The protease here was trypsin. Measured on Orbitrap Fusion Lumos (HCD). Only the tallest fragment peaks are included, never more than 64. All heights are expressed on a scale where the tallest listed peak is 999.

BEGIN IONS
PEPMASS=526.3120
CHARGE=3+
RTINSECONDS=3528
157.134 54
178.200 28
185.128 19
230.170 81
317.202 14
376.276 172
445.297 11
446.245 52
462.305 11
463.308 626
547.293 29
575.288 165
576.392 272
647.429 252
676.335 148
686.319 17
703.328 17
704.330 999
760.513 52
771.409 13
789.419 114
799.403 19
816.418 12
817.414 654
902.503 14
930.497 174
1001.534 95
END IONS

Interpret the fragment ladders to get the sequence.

The neutral mass calculated from the precursor m/z 526.3120 and charge 3+ is 1575.914 Da.

y ladder from the C-terminus, baseline water + proton = 19.018:
y1 376.276: +357.258 = K(+229.16)
y2 463.308: +87.032 = S
y3 576.392: +113.084 = L/I
y4 647.429: +71.037 = A
y5 760.513: +113.084 = L/I
From the last y ion up to MH+: 816.41 = a gap, not read here

Beginning at a proton (1.007), read the b ions from the N-terminus:
b1 317.202: +316.195 = S with the terminal +229.16
b2 446.245: +129.043 = E
b3 575.288: +129.043 = E
b4 704.330: +129.042 = E
b5 817.414: +113.084 = L/I
b6 930.497: +113.083 = L/I
b7 1001.534: +71.037 = A
MH+ - H2O - last b ion: 557.38 = a gap, not read here

It matches [TMT6plex]-SEEEILAISK[TMT6plex], which is 1575.913 Da by calculation. Telling L from I takes more than these masses.

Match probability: 99%
Marked peaks:
internal LA-CO 157.13
internal LA 185.13
tag ion 230.17
b1 317.20
y1 376.28
y2-H2O 445.30
b2 446.25
y2 463.31
a3 547.29
b3 575.29
y3 576.39
y4 647.43
a4 676.34
b4-H2O 686.32
b4 704.33
y5 760.51
a5 789.42
b5-H2O 799.40
b5 817.41
a6 902.50
b6 930.50
b7 1001.53